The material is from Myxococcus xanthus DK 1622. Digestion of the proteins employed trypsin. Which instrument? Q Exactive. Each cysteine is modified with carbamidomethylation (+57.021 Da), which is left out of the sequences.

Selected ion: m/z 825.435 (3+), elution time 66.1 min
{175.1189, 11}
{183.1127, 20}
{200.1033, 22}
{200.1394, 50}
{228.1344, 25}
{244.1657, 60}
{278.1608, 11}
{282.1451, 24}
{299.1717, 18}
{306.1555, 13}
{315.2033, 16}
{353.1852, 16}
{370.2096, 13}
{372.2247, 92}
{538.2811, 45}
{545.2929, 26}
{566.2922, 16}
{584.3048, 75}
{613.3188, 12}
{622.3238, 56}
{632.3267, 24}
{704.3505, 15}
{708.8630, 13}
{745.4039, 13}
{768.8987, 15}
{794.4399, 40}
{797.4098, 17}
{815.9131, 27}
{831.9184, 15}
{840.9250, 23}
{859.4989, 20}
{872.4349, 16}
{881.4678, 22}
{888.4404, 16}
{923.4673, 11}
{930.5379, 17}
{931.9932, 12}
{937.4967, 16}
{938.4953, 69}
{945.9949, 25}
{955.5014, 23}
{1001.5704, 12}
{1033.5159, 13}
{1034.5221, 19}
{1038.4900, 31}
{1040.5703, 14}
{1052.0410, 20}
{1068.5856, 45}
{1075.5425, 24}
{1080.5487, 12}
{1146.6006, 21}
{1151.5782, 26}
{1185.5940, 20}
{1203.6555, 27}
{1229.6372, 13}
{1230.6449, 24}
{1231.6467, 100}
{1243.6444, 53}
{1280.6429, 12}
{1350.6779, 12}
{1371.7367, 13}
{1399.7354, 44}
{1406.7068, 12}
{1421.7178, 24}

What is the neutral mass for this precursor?
Evaluating 3 × (m/z − 1.00728) gives 2473.283 Da.

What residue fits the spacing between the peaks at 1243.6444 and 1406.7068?
The match is tyrosine (Y): gap 163.0624, residue mass 163.0633.

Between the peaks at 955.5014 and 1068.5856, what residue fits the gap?
Spacing 113.0842 -> leucine or isoleucine (L/I), residue mass 113.0841.

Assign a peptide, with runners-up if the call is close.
{"LRDWPVSTLYPAHGSPIPDGPAK": "99%"}

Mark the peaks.
y3 (315.2033) | y4 (372.2247) | y6 (584.3048) | y8 (794.4399) | y9 (881.4678) | y10 (938.4953) | y11^2+ (538.2811) | y12 (1146.6006) | y13 (1243.6444) | y13^2+ (622.3238) | y14 (1406.7068) | b8 (955.5014) | b9 (1068.5856) | b10 (1231.6467) | b12 (1399.7354) | b13^2+ (768.8987) | b14^2+ (797.4098) | b15^2+ (840.9250) | b17^2+ (945.9949) | b19^2+ (1052.0410) | b20^2+ (1080.5487) | y2-H2O (200.1394) | y6-H2O (566.2922) | y13-H2O^2+ (613.3188) | b8-H2O (937.4967) | b15-H2O^2+ (831.9184) | a10 (1203.6555) | a12 (1371.7367) | internal PAH (306.1555)

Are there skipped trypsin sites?
1 skipped, after R2.

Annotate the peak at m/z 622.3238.
Ion: y13^2+. m/z: 622.3238. Corresponds to the last 13 residues (PAHGSPIPDGPAK), charge 2+.

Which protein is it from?
Metallo-beta-lactamase family protein (MXAN_5949, Q1CZT7), residues 232 to 254.

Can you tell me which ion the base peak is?
The peak at m/z 1231.6467 comes from b10, that is, the first 10 residues (LRDWPVSTLY), charge 1+.